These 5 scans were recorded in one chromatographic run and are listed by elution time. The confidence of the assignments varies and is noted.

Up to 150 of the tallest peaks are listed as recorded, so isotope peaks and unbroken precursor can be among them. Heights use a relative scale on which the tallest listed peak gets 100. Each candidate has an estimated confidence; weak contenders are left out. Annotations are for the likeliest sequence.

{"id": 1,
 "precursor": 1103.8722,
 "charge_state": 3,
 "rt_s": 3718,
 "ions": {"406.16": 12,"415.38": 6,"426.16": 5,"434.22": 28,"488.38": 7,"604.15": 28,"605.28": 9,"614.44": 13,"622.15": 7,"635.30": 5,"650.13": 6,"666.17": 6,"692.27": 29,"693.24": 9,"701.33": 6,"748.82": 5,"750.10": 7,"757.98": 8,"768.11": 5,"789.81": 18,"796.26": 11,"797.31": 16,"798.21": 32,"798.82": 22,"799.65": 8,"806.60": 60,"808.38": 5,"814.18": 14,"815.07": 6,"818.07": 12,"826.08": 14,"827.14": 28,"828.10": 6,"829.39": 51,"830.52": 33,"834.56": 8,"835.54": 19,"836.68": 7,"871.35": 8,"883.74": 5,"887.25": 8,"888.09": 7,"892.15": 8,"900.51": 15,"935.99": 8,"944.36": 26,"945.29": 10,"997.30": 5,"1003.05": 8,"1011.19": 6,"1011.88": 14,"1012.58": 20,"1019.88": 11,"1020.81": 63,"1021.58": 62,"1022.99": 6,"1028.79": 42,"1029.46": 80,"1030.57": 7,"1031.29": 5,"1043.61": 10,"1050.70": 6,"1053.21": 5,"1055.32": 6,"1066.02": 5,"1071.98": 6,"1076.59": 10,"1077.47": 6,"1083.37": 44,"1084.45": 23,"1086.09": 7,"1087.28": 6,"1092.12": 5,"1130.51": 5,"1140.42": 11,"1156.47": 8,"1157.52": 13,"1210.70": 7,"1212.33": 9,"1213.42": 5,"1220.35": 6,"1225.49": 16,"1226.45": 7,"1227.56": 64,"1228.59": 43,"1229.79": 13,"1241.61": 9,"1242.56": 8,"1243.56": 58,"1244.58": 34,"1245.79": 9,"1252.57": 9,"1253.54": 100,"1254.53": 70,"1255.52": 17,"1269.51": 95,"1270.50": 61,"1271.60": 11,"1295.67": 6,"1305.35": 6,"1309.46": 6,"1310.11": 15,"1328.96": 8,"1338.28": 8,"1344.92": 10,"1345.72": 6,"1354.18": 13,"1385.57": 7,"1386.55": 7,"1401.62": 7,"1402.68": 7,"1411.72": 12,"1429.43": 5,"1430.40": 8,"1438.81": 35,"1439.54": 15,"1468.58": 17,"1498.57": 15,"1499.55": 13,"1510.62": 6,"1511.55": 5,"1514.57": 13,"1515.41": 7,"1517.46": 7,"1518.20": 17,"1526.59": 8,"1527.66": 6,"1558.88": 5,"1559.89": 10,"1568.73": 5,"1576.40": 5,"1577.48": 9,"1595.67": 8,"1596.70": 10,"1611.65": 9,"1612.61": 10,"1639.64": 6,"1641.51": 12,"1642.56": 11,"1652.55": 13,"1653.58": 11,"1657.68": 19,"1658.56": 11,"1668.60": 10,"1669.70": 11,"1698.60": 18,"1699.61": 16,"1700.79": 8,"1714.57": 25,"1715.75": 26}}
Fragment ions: none
Ranked matches: no confident match
Observed mass: 3308.595 Da

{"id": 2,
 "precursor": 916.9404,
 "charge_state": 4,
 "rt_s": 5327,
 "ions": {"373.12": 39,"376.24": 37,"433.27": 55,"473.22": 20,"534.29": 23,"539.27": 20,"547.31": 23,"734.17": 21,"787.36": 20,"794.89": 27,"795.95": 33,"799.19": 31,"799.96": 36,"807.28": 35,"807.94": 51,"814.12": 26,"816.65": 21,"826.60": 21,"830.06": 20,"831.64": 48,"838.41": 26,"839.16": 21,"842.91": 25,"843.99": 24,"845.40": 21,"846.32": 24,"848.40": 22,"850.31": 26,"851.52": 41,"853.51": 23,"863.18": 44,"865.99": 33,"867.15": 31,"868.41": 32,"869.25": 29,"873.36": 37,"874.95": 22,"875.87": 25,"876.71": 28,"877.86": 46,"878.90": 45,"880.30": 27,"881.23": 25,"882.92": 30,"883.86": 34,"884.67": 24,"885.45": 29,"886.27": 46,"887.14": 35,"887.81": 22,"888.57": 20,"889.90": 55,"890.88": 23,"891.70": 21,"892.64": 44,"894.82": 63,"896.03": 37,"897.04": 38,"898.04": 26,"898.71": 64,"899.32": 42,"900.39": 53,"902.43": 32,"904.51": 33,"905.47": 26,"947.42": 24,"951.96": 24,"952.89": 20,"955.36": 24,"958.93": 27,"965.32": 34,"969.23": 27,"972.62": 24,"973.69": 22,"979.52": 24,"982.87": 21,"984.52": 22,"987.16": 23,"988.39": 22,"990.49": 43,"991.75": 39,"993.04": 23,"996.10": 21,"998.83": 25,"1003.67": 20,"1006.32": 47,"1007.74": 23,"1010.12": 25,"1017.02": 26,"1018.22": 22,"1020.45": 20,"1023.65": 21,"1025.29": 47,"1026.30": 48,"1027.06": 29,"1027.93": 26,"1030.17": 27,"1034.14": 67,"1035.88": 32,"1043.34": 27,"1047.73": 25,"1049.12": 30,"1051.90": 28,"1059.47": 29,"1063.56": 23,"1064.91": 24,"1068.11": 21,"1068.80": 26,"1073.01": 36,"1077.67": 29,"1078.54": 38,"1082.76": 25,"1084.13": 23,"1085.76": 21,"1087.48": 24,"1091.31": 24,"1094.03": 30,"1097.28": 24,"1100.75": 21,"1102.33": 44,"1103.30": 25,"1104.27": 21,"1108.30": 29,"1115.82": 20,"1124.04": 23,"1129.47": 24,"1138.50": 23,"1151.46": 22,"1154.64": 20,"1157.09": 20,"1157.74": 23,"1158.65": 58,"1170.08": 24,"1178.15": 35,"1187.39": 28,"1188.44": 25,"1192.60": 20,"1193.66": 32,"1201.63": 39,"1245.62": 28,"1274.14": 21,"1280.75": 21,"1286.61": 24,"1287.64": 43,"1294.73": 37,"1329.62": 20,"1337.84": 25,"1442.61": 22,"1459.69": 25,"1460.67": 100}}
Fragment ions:
433.27	y2
1026.30	y17^2+
990.49	y7
376.24	y1
1108.30	b18^2+
1077.67	y8
1337.84	b22^2+
1082.76	y18^2+
547.31	b3
534.29	y3
Ranked matches:
  [+229.1629]-VFAWGM[+15.9949]GTNYQLGTGQEEDAWSPVEMTGK[+229.1629] at M+1 | 40%
  [+229.1629]-VFAWGMGTN[+0.9840]YQLGTGQEEDAWSPVEM[+15.9949]TGK[+229.1629] | 5%
Observed mass: 3663.732 Da (M+1 peak)

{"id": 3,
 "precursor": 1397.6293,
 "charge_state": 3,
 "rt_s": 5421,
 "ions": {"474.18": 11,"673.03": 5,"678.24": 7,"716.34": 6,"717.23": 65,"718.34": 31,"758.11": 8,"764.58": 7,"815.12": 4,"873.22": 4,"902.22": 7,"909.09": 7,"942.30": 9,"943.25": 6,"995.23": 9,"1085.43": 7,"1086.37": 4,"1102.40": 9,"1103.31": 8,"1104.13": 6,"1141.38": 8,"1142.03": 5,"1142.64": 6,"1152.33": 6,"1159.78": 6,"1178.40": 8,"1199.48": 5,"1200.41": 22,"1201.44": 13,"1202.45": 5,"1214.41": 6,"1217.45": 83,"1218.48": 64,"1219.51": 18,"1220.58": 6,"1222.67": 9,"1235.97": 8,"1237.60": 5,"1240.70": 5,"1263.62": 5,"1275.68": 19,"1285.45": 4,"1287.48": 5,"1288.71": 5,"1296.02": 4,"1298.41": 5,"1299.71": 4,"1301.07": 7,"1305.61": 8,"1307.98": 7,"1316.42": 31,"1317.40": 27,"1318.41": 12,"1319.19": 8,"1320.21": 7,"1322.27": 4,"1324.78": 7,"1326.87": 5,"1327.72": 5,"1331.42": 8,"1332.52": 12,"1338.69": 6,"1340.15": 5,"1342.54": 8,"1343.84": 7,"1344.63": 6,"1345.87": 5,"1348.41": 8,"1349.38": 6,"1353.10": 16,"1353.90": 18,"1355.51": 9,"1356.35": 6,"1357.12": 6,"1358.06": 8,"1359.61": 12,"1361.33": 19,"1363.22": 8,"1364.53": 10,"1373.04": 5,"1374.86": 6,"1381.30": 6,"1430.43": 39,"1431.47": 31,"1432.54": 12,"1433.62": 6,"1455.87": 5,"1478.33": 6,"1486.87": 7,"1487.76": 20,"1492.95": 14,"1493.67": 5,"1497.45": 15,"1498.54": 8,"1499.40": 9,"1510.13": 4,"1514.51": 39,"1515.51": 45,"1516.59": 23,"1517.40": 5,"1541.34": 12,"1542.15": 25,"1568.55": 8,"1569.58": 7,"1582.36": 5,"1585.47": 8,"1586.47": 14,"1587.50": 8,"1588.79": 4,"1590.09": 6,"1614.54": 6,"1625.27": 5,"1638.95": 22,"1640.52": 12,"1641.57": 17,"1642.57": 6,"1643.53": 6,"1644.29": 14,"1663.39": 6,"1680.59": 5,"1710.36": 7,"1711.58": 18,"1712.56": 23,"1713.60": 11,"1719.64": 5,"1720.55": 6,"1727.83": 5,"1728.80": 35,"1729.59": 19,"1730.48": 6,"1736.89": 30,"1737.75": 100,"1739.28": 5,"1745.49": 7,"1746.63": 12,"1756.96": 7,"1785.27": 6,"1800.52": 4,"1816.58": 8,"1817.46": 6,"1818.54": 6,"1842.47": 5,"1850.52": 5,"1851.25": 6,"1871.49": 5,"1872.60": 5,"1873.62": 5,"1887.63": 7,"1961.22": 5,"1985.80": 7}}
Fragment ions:
1217.45	y11
717.23	b4
1218.48	y11 iso1
1515.51	y14 iso1
1514.51	y14
1430.43	b11 or b25^2+
1316.42	b10
718.34	b4 iso1
1736.89	y33^2+
1317.40	b10 iso1
1712.56	b14 iso1
1200.41	y11-NH3 or b9-NH3
1711.58	b14
1353.10	b36^3+
1644.29	b29^2+
1640.52	b13
474.18	b2
942.30	b7
1222.67	b21^2+
1102.40	b8
995.23	y19^2+
1331.42	y25^2+
1568.55	y15-NH3
1816.58	y17
902.22	y8
678.24	y6
1887.63	y18
1569.58	y15-NH3 iso1
943.25	b7 iso1
1817.46	y17 iso1
1298.41	b10-H2O
815.12	y7
Ranked matches:
  [+229.1629]-EDQDPGAC[+57.0215]DVNPLAC[+57.0215]LSETAAC[+57.0215]APSLPAFSHGGFFHN at M+2 | 90%
  [+229.1629]-EDQDPGAC[+57.0215]DVNPLAC[+57.0215]LSETAAC[+57.0215]APSLPAFSHGGFFHN[+0.9840] at M+1 | 5%
The 1 Da shift has two readings: isotope or deamidation.
Modifications: a TMT 6/10/11-plex tag on the N-terminus, carbamidomethylation on C8, carbamidomethylation on C15 and carbamidomethylation on C22 | Matched intensity: 39% | Bond coverage: 18 of 36 | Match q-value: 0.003 | Observed mass: 4189.866 Da (M+2 peak)

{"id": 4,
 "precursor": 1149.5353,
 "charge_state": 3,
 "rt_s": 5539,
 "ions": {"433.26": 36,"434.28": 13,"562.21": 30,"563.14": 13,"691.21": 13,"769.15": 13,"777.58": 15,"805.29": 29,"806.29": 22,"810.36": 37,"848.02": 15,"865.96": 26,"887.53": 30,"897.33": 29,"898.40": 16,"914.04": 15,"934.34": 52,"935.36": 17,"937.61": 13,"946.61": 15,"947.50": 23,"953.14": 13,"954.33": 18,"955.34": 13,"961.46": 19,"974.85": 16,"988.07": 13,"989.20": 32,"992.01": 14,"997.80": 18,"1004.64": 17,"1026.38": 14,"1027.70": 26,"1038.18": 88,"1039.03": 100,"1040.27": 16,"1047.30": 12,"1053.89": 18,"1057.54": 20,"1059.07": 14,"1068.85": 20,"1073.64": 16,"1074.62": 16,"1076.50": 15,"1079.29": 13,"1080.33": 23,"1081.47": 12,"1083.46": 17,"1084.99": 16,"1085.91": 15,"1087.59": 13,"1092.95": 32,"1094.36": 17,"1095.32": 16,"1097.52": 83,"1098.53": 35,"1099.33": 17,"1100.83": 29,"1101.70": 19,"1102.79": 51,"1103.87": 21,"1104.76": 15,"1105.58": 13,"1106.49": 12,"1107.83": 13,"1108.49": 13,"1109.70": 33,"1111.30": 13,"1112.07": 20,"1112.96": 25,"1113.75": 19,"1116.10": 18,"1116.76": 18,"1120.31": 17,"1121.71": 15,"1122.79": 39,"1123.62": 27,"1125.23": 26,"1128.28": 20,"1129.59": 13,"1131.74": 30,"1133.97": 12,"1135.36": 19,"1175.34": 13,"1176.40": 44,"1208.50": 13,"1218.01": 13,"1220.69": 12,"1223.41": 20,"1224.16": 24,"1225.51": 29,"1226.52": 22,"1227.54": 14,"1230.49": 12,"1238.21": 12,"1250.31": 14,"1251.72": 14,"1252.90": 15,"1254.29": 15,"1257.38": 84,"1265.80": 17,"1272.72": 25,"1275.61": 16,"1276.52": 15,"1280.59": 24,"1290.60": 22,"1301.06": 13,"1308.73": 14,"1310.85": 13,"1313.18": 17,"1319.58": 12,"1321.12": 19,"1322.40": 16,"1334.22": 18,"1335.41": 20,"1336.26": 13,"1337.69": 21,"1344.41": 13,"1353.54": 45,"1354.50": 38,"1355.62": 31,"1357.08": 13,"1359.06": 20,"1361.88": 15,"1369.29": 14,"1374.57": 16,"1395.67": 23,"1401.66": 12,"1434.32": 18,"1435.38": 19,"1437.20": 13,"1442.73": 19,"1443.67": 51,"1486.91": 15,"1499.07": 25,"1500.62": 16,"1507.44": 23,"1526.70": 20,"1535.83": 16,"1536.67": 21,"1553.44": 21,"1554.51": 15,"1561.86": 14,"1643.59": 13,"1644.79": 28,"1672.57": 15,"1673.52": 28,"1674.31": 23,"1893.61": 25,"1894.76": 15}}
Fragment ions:
1257.38	b20^2+
1097.52	y7
934.34	y6
1353.54	y9
1354.50	y9 iso1
433.26	y2
1098.53	y7 iso1
562.21	y3
887.53	y13^2+
1225.51	y8
805.29	y5
865.96	b14^2+
1280.59	b10
947.50	b15^2+
1226.52	y8 iso1
1442.73	y23^2+
997.80	b16^2+
935.36	y6 iso1
1026.38	y15^2+
434.28	y2 iso1
691.21	y4
1208.50	y8-NH3
Ranked matches:
  [+229.1629]-N[+0.9840]SMTFSGPVEDMFGYTVQQYENEEGK[+229.1629] | 45%
  [+229.1629]-NSMTFSGPVEDMFGYTVQQYENEEGK[+229.1629] at M+1 | 5%
The 1 Da shift has two readings: isotope or deamidation.
Observed mass: 3445.584 Da

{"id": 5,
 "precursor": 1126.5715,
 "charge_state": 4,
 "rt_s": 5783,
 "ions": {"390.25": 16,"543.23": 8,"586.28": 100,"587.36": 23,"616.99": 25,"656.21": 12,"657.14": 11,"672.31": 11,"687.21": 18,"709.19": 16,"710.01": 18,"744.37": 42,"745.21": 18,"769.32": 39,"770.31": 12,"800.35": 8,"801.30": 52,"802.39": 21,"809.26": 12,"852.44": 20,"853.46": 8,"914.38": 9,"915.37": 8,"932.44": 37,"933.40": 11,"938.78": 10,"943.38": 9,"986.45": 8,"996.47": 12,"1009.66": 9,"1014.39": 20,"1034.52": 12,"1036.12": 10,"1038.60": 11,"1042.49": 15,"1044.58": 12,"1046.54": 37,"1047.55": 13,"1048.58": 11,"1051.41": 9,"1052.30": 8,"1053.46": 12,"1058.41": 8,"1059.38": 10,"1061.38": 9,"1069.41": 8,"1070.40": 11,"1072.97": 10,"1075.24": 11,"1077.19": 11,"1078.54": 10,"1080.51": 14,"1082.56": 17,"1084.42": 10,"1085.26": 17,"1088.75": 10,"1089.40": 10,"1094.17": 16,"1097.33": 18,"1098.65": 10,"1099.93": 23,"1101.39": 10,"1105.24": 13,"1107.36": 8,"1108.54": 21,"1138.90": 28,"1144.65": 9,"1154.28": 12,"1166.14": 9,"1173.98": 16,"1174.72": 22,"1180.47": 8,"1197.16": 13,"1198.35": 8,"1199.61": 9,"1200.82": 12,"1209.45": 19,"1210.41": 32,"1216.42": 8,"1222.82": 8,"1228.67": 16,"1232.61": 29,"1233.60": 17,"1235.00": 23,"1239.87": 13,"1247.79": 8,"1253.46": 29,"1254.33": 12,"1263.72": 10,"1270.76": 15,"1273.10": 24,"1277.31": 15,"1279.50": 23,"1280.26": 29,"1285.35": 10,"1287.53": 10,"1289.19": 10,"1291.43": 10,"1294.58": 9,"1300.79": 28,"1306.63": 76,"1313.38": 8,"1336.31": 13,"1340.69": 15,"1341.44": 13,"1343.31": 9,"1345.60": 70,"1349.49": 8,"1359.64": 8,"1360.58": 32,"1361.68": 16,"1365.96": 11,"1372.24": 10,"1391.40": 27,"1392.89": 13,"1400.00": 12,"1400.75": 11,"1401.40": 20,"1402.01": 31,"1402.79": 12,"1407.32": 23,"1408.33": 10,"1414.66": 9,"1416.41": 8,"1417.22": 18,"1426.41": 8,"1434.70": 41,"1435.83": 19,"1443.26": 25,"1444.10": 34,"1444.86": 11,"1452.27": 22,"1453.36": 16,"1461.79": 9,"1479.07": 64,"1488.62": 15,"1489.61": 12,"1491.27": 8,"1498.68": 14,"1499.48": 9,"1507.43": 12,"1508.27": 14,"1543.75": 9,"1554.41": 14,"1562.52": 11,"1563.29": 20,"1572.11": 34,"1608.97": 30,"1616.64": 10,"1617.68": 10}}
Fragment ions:
586.28	y5
1345.60	b23^2+
801.30	y8
744.37	y7
1434.70	y28-H2O^2+
769.32	b5
1046.54	b7
932.44	b6
1572.11	y31^2+
1444.10	y28^2+
1360.58	b9
1402.01	b24^2+
1232.61	b8
587.36	y5 iso1
1452.27	b25^2+
802.39	y8 iso1
687.21	y6
745.21	y7 iso1
1233.60	b8 iso1
1361.68	b9 iso1
1488.62	b11
1047.55	b7 iso1
1489.61	b11 iso1
770.31	b5 iso1
933.40	b6 iso1
1287.53	y12
1078.54	y21^2+
914.38	y9
1069.41	y21-H2O^2+
543.23	b3
Ranked matches:
  [+229.1629]-QGQIIYNWQGAQSTQDEVAASAILTAQLDEELGGTPVQSR at M+1 | 85%
Modifications: a TMT 6/10/11-plex tag on the N-terminus | Matched intensity: 32% | Bond coverage: 18 of 39 | Observed mass: 4502.257 Da (M+1 peak)

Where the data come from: Species: Sus scrofa domesticus. The sample: material: lung tissue; tmt mix: control and hydrogen sulfide inhalation lung samples; fraction: fraction 4. The peptides come from proteins digested with trypsin. MS2 spectra: CID, acquired on Orbitrap Fusion Lumos. The fragment scans are low resolution (about ±0.5 m/z).